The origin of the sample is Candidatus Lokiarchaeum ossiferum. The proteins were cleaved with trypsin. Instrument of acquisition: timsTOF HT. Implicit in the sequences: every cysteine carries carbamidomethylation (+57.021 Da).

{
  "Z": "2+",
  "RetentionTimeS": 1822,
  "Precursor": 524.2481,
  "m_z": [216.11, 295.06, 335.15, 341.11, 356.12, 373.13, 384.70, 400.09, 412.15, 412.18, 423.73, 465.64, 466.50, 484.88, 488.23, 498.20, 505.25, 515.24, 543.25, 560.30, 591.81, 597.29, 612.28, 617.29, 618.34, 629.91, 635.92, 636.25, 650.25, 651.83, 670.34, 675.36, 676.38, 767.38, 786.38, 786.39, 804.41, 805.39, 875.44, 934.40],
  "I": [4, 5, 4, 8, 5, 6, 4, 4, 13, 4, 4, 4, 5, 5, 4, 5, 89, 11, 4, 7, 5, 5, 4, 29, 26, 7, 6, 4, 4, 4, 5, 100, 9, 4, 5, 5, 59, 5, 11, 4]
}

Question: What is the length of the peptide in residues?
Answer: It contains 10 residues.

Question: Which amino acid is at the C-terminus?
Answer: That is arginine (R).

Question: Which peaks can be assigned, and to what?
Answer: 335.15 (y2 +CR), 505.25 (y4 +GL), 618.34 (y5 +I), 675.36 (y6 +G), 804.41 (y7 +E), 875.44 (y8 +A), 373.13 (b4), 543.25 (b6 +GI), 488.23 (y4-17), 786.39 (y7-18), 412.15 (b5-18), 515.24 (precursor-18(2+))

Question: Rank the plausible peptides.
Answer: N[Deamidated]GAEGIGLCR, probability 98%

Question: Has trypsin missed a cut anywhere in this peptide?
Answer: Zero missed sites.

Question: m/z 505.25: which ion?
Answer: For m/z 505.25, the assignment is y4: the last 4 residues (GLCR), charge 1+.

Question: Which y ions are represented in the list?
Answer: y2, y4, y5, y6, y7 and y8.

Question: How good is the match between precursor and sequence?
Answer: Taking 524.2480 as the calculated m/z, the error equals +0.1 ppm.